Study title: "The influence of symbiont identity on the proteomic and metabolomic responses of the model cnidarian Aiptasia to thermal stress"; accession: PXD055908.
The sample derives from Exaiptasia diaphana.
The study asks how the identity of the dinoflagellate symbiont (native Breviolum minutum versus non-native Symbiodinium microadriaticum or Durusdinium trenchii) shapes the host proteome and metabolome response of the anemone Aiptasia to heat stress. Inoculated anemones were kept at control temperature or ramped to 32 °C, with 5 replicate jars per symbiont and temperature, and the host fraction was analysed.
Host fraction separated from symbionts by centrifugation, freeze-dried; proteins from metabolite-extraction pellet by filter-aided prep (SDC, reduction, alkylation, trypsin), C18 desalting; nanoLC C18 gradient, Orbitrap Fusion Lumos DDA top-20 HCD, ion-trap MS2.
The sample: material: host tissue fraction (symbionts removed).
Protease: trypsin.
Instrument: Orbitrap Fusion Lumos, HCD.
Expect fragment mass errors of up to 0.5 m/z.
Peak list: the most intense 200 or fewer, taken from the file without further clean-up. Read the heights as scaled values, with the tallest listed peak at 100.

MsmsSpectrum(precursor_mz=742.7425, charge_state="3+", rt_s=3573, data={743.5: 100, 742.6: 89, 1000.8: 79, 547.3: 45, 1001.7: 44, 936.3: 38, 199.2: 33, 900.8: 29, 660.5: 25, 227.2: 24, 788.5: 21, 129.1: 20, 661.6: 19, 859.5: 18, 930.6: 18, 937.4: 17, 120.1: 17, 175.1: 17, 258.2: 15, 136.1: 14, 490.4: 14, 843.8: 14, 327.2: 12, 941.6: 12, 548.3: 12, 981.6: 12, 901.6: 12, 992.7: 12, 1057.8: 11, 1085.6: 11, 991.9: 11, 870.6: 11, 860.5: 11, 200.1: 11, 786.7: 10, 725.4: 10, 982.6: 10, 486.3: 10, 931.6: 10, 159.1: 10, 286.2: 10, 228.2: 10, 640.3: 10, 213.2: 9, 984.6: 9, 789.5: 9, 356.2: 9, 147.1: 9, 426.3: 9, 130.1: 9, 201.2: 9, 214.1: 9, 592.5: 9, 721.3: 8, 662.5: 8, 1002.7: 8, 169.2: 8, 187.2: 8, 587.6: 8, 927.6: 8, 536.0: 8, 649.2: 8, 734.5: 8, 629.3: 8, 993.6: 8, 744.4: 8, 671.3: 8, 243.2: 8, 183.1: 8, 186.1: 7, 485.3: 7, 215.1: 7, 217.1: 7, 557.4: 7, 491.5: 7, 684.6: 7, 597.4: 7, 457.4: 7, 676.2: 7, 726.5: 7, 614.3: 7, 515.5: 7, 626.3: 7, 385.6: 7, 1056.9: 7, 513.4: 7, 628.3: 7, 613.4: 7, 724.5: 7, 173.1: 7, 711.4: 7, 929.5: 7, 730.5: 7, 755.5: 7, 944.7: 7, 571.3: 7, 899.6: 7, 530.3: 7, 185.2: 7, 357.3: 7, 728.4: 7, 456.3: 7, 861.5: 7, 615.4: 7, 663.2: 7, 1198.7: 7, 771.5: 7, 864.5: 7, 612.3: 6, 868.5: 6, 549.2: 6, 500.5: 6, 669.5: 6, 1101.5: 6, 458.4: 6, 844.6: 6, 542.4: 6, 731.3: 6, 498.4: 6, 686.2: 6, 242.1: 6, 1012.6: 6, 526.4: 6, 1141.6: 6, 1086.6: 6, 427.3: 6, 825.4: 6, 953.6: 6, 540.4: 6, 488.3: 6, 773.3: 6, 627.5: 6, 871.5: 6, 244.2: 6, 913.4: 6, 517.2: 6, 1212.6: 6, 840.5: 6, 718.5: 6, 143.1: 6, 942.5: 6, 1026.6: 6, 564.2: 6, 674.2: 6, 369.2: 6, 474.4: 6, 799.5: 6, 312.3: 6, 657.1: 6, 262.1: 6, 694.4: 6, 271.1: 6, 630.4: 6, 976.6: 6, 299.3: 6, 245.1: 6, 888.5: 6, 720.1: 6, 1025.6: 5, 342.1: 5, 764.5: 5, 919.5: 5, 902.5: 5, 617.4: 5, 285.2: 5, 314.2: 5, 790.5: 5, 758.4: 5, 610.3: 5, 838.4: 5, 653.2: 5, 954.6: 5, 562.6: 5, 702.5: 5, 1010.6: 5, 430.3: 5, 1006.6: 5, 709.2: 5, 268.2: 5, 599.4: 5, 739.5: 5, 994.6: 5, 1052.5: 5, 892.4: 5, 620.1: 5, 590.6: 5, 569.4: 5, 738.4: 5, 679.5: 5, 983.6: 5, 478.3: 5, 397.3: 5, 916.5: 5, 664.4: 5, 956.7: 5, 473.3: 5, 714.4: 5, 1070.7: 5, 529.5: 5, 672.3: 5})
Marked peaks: 175.1 (y1 +R) | 490.4 (y4 +PAF) | 547.3 (y5 +G) | 660.5 (y6 +I) | 788.5 (y7 +Q) | 859.5 (y8 +A) | 930.6 (y9 +A) | 786.7 (y15(2+)) | 843.8 (y16(2+) +N) | 900.8 (y17(2+) +N) | 936.3 (y18(2+) +A) | 1000.8 (y19(2+) +E) | 227.2 (b2 +LL) | 356.2 (b3 +E) | 868.5 (b8) | 981.6 (b9 +L) | 613.4 (b11(2+) +PF) | 649.2 (b12(2+) +A) | 684.6 (b13(2+) +A) | 199.2 (a2) | 120.1 (Imm-F) | 548.3 (y5 13C) | 789.5 (y7 13C) | 860.5 (y8 13C) | 931.6 (y9 13C)
Proposed sequence: LLEANNGRLPFAAAQIGPAFR [0.99]
Modified residues: none
Chemical formula: C101H160N30O27
Precursor mass error: -0.6 ppm
Explained intensity: 25%
Bond coverage: 15 of 20
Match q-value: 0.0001
Source protein: Glycine--tRNA ligase (A0A913WR46)
Protein positions: 318-338
Taxon: Exaiptasia diaphana